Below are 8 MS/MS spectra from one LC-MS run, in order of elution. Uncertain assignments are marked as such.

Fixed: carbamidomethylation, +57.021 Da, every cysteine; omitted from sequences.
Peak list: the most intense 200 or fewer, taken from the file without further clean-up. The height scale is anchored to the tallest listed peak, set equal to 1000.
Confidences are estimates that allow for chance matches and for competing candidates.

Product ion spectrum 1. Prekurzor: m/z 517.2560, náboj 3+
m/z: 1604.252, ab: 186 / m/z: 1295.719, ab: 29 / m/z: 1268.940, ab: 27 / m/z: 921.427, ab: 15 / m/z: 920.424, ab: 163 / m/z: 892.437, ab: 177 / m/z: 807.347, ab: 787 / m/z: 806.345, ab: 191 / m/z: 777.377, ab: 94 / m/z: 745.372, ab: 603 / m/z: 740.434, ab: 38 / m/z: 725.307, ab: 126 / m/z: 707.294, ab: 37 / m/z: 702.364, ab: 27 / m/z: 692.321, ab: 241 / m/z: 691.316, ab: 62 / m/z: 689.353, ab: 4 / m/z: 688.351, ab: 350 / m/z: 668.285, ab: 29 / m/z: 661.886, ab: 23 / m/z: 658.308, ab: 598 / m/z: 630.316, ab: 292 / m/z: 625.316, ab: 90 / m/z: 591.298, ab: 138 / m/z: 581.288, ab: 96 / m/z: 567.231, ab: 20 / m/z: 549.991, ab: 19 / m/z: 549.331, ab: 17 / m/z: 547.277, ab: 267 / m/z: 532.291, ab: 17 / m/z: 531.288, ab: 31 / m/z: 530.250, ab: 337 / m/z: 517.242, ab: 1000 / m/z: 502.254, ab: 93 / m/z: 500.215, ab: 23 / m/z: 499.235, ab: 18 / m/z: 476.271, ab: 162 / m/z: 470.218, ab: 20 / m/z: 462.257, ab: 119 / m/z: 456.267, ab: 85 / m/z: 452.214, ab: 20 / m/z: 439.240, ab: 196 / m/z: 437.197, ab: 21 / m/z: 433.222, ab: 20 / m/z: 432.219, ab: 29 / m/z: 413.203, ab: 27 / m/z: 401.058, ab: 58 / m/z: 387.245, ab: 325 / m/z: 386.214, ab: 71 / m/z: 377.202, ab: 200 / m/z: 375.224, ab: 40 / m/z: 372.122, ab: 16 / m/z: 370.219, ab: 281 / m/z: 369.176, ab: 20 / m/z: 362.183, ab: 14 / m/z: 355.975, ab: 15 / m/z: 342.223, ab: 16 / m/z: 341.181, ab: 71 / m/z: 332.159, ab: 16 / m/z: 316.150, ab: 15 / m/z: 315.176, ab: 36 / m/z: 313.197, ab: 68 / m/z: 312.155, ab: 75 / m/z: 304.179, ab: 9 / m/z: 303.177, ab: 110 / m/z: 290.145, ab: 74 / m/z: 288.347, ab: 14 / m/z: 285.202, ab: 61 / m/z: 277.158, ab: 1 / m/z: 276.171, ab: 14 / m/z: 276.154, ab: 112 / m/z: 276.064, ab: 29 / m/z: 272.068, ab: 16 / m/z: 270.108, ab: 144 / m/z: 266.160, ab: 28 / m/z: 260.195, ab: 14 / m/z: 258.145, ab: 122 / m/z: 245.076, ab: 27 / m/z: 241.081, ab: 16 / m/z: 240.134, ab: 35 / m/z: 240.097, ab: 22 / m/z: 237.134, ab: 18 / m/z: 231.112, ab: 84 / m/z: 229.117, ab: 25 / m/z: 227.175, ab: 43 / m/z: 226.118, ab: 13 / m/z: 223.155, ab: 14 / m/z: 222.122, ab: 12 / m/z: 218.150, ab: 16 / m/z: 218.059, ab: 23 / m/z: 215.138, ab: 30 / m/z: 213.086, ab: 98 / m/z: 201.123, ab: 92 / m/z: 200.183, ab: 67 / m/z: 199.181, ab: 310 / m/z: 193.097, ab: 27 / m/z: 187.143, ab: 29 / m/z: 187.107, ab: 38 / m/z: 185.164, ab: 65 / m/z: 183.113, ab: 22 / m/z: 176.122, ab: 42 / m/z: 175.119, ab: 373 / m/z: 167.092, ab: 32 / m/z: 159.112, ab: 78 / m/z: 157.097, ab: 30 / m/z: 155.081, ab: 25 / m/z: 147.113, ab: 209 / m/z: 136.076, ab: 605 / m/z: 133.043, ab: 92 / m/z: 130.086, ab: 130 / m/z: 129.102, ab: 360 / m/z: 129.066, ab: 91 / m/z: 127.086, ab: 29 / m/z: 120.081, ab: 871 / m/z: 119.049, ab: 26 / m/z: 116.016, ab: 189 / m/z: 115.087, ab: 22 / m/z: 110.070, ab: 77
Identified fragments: y1 +K 147.11; y2 +E 276.15; y3 +T 377.20; y4 +V 476.27; y5 +D 591.30; y6 +P 688.35; y7 +G 745.37; y8 +F 892.44; b3 +RGV 313.20; b4 +G 370.22; b5 +C 530.25; b6 +Q 658.31; y1-18 129.10; y1-17 130.09; y2-18 258.15; a3 285.20; a4 342.22; a5 502.25; a6 630.32; int GPD 270.11; int PDV 312.16; int DVT 316.15; int GPDV 369.18; int PDVT 413.20; imm F 120.08; imm C(cam) 133.04; y2+i 277.16; y6+i 689.35
Best hit: RGVGCQFGPDVTEK
Probability correct: 90%
Other contenders: nothing close
Theoretical neutral mass: 1548.7355 Da
Bonds covered: 11 of 13
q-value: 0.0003

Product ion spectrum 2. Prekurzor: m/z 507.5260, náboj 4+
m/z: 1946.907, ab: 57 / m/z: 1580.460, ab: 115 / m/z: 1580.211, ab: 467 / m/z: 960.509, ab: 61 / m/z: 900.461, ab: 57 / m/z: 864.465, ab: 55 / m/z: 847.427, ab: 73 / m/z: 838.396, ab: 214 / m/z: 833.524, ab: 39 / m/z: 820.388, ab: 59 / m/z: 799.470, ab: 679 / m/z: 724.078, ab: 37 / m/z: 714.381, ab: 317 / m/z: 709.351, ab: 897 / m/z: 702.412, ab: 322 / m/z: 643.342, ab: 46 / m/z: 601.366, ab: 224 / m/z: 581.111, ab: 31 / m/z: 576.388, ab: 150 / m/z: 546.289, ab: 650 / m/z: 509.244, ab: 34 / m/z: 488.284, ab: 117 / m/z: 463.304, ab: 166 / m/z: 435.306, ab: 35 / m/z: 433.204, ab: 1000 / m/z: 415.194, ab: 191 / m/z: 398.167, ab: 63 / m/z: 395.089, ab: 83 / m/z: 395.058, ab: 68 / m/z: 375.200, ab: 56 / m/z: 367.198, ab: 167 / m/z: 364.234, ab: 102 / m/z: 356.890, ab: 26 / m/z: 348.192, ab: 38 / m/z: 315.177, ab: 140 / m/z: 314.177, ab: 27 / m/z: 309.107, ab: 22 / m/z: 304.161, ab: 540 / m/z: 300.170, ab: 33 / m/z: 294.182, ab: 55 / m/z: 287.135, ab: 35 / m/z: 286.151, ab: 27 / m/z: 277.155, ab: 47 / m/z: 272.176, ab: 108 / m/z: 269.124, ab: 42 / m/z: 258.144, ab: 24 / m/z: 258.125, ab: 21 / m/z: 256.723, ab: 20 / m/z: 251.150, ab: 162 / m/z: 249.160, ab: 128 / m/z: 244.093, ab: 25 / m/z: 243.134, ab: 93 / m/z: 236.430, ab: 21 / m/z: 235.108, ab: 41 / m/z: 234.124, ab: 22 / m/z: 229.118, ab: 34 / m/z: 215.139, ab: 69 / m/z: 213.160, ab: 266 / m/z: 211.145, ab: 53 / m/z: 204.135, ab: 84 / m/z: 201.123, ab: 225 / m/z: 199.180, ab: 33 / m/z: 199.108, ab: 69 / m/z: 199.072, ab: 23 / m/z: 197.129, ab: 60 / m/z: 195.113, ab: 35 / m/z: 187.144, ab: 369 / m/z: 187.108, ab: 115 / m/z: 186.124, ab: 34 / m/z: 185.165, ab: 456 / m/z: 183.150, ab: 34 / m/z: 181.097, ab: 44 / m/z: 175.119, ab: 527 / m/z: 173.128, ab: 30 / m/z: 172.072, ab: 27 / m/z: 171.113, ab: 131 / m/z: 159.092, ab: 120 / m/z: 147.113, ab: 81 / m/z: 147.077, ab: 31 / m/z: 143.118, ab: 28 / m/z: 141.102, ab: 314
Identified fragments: y1 +R 175.12; y2 +E 304.16; y3 +E 433.20; y4 +L 546.29; y5 +Y 709.35; y6 +E 838.40; y15^3 643.34; b2 +VI 213.16; b4 +LH 463.30; b5 +L 576.39; b7 +KE 833.52; y2-18 286.15; y2-17 287.14; y3-18 415.19; y6-18 820.39; a2 185.17; a4 435.31; int LE-28 215.14; int LE 243.13; int DQ 244.09; int YL-28 249.16; int LH 251.15; int KE 258.14; int YL 277.16; int ILH 364.23
Best hit: VILHLKEDQLEYLEER
Probability correct: 99%
Other contenders: nothing close
Theoretical neutral mass: 2026.0735 Da
Bonds covered: 11 of 15
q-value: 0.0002
Protein: Putative heat shock protein (A0A3Q0KHG3)

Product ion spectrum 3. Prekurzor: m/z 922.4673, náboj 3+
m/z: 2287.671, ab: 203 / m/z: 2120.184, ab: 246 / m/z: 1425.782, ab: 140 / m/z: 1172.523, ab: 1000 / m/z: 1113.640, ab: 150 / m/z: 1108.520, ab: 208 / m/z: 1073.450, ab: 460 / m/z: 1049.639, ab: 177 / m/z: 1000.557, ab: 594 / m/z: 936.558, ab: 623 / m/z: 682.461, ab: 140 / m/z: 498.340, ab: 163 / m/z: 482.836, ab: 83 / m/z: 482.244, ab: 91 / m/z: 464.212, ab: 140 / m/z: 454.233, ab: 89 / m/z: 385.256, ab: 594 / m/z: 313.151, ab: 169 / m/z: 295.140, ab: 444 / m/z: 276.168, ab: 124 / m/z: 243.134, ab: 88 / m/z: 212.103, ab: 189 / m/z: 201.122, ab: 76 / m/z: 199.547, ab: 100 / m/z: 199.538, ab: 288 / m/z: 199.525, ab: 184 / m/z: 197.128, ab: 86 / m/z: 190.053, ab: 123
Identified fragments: y3 +PLR 385.26; y4 +L 498.34; y6 +AL 682.46; y9 +GNM(+15.99) 1000.56; y10 +I 1113.64; y13 +PNT 1425.78; b1 +(+42.01)-M(+15.99) 190.05; b8 1073.45; b9 +V 1172.52; y9-64 936.56; y10-64 1049.64; b9-64 1108.52; int VP 197.13; int PN 212.10; int PNT-18 295.14; int PNT 313.15
Best hit: (+42.01)-M(+15.99)FVHHSEFVPAPNTIGNM(+15.99)ALLPLR
Probability correct: 90%
Other contenders: nothing close
Theoretical neutral mass: 2764.3829 Da
Bonds covered: 9 of 23
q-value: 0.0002
Protein: Actin-related protein 2/3 complex subunit 3 (G4VSI1)

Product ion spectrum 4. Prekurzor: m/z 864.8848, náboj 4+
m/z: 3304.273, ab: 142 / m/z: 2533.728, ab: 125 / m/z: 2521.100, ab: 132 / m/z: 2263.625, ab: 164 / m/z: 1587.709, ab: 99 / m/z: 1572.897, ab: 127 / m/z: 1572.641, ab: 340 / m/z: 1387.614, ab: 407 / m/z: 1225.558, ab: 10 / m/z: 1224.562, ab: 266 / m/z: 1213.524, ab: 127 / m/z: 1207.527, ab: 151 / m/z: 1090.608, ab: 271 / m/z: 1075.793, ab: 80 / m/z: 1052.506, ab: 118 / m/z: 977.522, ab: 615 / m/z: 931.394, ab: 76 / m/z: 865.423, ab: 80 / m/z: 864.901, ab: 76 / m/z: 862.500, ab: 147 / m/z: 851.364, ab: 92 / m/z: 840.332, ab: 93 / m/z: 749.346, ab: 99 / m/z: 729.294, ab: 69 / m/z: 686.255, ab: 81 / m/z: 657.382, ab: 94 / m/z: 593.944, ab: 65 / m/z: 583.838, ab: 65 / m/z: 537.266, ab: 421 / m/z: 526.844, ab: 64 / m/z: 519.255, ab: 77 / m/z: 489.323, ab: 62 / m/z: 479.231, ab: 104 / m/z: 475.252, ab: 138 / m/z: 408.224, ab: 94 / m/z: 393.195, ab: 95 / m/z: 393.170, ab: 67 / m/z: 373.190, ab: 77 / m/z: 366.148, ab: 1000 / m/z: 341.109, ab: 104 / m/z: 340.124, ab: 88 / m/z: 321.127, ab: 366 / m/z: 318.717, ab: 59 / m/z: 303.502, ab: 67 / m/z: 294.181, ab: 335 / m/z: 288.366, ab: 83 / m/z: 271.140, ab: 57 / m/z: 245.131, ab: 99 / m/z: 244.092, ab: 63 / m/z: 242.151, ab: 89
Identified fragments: y2 +FK 294.18; y3 +N 408.22; y4 +E 537.27; y6 +PD 749.35; y8 +RF 1052.51; y10 +GD 1224.56; y11 +Y 1387.61; b3 +SFM 366.15; b4 +I 479.23; y4-18 519.26; y10-17 1207.53; int IQ 242.15; int EN 244.09; int MI 245.13; int MIQ 373.19; y10+i 1225.56
Best hit: SFMIQGGDFTNHDGTGGFSIYGDRFPDENFK
Probability correct: 90%
Other contenders: nothing close
Theoretical neutral mass: 3455.5153 Da
Bonds covered: 9 of 30
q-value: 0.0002

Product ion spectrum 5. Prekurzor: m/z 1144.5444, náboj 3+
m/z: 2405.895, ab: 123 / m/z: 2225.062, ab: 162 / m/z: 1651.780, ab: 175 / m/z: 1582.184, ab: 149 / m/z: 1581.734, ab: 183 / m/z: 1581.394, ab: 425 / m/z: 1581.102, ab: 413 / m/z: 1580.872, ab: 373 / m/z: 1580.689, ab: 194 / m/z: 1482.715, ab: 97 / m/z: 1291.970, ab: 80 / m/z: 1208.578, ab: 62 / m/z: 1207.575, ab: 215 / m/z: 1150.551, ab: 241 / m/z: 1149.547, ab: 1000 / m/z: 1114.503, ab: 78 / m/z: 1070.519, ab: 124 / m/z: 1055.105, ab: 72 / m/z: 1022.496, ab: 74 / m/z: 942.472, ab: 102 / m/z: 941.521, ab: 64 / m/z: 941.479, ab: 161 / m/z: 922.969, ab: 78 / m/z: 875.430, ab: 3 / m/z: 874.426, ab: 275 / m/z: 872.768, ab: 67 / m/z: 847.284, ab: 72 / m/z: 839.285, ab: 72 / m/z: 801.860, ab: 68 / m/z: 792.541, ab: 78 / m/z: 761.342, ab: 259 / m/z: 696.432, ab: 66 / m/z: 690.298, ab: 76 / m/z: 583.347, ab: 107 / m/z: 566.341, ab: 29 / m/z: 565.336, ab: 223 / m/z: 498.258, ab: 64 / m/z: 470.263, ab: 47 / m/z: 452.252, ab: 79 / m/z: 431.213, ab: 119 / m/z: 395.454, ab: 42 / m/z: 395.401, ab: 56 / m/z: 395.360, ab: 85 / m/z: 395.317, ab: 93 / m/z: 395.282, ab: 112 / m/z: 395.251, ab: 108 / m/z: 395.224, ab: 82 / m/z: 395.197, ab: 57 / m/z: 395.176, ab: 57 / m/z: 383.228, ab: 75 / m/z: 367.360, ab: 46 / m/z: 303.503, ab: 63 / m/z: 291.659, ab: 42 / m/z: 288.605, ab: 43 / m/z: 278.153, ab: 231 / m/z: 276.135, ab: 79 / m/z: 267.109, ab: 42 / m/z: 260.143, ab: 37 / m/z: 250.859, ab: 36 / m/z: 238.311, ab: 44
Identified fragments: y2 +MK 278.15; y8 941.48; y9 +E 1070.52; y10 +H 1207.58; b5 690.30; b6 +A 761.34; b7 +L 874.43; b9 +FQ 1149.55; b20 2225.06; y2-18 260.14; b7+i 875.43; b9+i 1150.55; y10+i 1208.58
Best hit: FRCPEALFQPSFLGMESAGVHETTFNSIMK
Probability correct: 90%
Other contenders: nothing close
Theoretical neutral mass: 3430.6148 Da
Bonds covered: 8 of 29
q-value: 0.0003
Protein: Actin-2 (P53471)

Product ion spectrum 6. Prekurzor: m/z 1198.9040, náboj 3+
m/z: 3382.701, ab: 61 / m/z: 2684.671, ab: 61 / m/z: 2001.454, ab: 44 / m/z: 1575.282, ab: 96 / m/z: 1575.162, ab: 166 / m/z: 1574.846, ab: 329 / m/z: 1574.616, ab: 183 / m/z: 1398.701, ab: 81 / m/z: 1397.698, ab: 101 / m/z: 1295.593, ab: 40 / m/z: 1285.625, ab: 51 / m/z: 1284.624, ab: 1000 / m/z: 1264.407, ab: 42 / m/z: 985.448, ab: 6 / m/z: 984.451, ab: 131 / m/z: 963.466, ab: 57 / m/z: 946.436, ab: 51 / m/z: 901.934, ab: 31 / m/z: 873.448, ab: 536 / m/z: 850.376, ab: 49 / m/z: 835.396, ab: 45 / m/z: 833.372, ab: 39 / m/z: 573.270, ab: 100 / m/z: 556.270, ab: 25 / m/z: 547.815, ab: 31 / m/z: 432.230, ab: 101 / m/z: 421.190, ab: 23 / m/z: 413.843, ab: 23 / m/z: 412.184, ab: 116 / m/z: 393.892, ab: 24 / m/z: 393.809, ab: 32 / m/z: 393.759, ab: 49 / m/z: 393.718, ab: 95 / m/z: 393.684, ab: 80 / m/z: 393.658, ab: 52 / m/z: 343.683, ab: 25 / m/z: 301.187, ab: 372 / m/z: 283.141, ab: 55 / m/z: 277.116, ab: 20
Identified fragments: y3 +PGK 301.19; y4 +M 432.23; y9 873.45; y13 1284.62; y14 +L 1397.70; b7 850.38; b8 +L 963.47; b4-18 412.18; b8-17 946.44; int EF 277.12; int PAN 283.14; int FCL 421.19; int PGSSIM 573.27; y13+i 1285.63; y14+i 1398.70
Best hit: LSNDFCLLSSGPNCGLSEFVLPANEPGSSIMPGK
Probability correct: 60%
Other contenders: anything else, 40%

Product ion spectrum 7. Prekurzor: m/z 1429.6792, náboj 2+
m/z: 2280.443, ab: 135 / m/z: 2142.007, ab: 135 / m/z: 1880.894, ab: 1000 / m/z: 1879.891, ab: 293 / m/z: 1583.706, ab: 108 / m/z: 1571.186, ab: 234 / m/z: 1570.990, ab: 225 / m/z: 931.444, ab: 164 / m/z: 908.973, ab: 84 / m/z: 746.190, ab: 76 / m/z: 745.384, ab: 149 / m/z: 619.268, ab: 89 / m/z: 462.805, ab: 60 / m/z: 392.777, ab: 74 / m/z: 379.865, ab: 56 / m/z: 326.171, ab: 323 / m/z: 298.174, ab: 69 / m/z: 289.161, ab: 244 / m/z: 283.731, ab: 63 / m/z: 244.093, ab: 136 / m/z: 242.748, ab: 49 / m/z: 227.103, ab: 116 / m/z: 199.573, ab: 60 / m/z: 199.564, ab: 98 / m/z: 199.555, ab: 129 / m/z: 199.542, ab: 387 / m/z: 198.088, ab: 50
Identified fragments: y2 +NR 289.16; y6 745.38; y8 +AD 931.44; y16 1880.89; b2 +DQ 244.09; int VPT 298.17; int PEV 326.17
Best hit: DQFPEVYVPTVFENYVADIEVDNR
Probability correct: 90%
Other contenders: nothing close
Theoretical neutral mass: 2857.3447 Da
Bonds covered: 5 of 23
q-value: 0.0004
Protein: Rho GTPase (Rho1, Q9XZG7)

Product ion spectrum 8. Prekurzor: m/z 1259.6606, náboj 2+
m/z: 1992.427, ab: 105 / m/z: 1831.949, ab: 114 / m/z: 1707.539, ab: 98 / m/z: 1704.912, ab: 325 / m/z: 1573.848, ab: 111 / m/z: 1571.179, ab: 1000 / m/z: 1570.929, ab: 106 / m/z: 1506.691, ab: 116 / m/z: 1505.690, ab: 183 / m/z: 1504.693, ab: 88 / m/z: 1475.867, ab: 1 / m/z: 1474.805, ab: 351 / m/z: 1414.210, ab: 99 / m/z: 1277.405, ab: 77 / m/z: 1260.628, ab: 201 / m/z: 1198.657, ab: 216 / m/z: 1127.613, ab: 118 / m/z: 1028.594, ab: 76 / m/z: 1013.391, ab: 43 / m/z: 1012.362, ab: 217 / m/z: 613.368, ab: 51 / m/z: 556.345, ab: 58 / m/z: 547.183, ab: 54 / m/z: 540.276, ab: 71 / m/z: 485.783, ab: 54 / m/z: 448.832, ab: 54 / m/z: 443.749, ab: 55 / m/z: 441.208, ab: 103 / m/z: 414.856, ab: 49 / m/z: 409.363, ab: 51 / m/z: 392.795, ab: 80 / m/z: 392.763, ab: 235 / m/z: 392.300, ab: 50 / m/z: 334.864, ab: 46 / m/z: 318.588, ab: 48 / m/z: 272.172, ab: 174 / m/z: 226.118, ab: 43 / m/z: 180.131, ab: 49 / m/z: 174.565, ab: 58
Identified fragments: y2 +PR 272.17; y5 +EVI 613.37; y10 1127.61; y11 +A 1198.66; y13 +YL 1474.81; y14 +V 1573.85; y15 +M 1704.91; b5-18 441.21; b6-18 540.28; b14-17 1505.69; b14-17+i 1506.69
Best hit: SVNSAVQQMVYLAMAQALEVIPR
Probability correct: 90%
Other contenders: nothing close
Theoretical neutral mass: 2517.3084 Da
Bonds covered: 7 of 22
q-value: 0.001
Protein: T-complex protein 1 subunit gamma (A0A3Q0KEY1)

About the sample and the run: This sample is of Schistosoma mansoni origin. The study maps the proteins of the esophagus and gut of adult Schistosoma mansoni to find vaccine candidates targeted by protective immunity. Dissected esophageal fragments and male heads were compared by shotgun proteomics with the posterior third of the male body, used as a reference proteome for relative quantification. Recorded for this sample: material: esophageal fragment; time: adult, 45 days after mouse infection. Proteins were cut into peptides with trypsin.